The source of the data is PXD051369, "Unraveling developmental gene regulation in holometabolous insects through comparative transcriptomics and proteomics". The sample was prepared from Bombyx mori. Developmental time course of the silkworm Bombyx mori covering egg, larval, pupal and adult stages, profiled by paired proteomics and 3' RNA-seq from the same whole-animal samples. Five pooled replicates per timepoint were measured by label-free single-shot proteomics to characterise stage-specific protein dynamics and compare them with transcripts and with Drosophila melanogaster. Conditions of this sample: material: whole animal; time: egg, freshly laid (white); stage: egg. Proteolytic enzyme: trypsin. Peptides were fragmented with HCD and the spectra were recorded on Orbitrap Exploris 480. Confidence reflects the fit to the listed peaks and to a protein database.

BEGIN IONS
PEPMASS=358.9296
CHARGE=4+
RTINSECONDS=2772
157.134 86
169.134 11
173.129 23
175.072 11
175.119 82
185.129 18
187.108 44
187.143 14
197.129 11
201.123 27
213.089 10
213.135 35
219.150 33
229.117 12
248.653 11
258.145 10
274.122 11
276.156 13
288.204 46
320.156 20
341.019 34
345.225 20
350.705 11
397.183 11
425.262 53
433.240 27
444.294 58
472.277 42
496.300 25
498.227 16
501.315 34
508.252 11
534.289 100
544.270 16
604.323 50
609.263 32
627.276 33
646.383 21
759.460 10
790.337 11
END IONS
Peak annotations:
175.119,y1
213.135,y3++
248.653,y4++
288.204,y2
425.262,y3
496.300,y4
Possible peptides:
1. FEERPDYAHLR (0.90)
Mods: none
Precursor error: -0.2 ppm
Bond coverage: 4 of 10
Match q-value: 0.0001
Order not shown by the fragments: F1-Y7